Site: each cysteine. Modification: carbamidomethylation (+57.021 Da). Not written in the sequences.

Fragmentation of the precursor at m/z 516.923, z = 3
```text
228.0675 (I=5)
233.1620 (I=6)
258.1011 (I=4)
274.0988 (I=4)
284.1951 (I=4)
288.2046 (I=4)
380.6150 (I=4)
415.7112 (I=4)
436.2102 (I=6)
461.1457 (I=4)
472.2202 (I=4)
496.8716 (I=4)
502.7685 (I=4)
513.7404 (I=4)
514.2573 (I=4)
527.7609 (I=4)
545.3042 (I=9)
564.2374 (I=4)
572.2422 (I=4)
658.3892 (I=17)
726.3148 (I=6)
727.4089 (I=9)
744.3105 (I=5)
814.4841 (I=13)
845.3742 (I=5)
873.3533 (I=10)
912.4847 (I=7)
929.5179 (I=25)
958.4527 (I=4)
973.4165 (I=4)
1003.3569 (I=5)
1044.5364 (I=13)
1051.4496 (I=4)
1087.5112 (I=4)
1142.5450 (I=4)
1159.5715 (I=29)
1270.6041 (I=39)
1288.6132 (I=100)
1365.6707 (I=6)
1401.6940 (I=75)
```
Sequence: FLEDDDRLEQIR
Reliability: firm, 99%
Other candidates: none in contention
Modified residues: none; Calculated mass: 1547.7580 Da; Bond coverage: 9 of 11; From protein: Tryptophan--tRNA ligase, cytoplasmic (Wars1, P32921); Position in protein: 410-421; Protein's organism: Mus musculus; Neutral mass: 1547.747 Da; Order not fixed by the main ion series: E9-Q10, I11-R12
Annotation:
mz,ion
288.2046,y(2)
545.3042,y(4)
658.3892,y(5)
814.4841,y(6)
929.5179,y(7)
1044.5364,y(8)
1159.5715,y(9)
1288.6132,y(10)
1401.6940,y(11)
912.4847,y(7)-NH3
514.2573,y(8)-NH3(2+)
1142.5450,y(9)-NH3
1270.6041,y(10)-H2O
233.1620,a(2)

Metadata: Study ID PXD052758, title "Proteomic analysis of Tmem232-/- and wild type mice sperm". The sample under study is from Mus musculus. Recorded for this sample: material: sperm from caudal epididymis; time: 8 weeks old; multiplexed genotypes: Tmem232 knockout and wild type. Enzymatic digestion was performed using trypsin. Mass spectrometer: timsTOF Pro. Fragment peaks have been charge-reduced to 1+ wherever their charge could be determined.